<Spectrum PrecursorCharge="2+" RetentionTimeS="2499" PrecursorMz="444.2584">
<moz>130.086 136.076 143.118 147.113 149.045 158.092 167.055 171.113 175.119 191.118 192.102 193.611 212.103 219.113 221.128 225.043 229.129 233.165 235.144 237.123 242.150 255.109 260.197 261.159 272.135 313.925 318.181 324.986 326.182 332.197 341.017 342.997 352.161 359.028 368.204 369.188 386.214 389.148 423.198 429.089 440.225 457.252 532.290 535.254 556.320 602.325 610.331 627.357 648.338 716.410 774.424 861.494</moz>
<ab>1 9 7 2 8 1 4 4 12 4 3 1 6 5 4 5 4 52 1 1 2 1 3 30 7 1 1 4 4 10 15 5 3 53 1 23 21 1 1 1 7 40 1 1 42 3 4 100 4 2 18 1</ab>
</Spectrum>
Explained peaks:
- y1, 175.119
- y3, 386.214
- y4, 457.252
- y4²⁺, 229.129
- y5, 556.320
- y6, 627.357
- y7, 774.424
- b2, 261.159
- b3, 332.197
- y1-NH3, 158.092
- y2-NH3, 272.135
- y3-H2O, 368.204
- y3-NH3, 369.188
- y4-NH3, 440.225
- y6-NH3, 610.331
- a2, 233.165
- internal-AV-CO, 143.118
- internal-AV, 171.113
- internal-FA-CO, 191.118
- internal-PN, 212.103
- internal-FA, 219.113
- internal-AVA, 242.150
- internal-FAV, 318.181
Putative peptide: LFAVAPNR 99%
Chemical formula: C41H66N12O10
Intensity explained: 74%
Cleavages seen: 6 of 7
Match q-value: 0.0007
Protein match: Collagen alpha-2(VI) chain (Col6a2, Q02788)
Position in protein: 202-209
Measured neutral mass: 886.502 Da
Residues whose order the peaks leave open: P6-N7

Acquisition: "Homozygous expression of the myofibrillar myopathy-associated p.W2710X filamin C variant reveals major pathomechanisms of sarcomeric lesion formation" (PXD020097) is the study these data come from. The sample was sourced from Mus musculus. Recorded for this sample: material: soleus muscle fiber sarcoplasm, laser-microdissected; extract: tryptic digest. Protein digestion was performed with trypsin. Run on Q Exactive.